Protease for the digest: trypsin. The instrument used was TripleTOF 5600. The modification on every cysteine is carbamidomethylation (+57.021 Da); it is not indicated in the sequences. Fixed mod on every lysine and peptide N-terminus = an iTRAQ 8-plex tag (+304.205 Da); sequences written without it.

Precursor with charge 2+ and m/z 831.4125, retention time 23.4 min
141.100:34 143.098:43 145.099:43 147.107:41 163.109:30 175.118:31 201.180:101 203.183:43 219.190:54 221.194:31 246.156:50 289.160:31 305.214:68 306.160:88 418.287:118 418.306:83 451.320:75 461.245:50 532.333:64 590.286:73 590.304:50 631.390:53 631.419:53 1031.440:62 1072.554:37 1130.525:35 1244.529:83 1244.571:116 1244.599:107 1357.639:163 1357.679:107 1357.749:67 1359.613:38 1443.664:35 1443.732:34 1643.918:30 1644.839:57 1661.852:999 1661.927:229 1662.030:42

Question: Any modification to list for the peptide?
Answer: Yes, the peptide is modified: deamidation on N6.

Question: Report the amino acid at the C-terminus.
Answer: Arginine, R.

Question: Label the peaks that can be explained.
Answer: y1 (175.118) | y3 (289.160) | cleaved tag (305.214) | y5 (461.245) | b2 (532.333) | y6 (590.286) | y9 (1031.440) | b6 (1072.554) | y10 (1130.525) | y11 (1244.571)

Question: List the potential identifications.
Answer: INVYYN(+0.98)EATGGR
Conf.: confident, 98%
Runners-up: nothing close

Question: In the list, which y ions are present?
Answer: y1, y3, y5, y6, y9, y10 and y11.

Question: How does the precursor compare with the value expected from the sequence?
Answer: m/z (calc) = 831.4255; error = -15.6 ppm.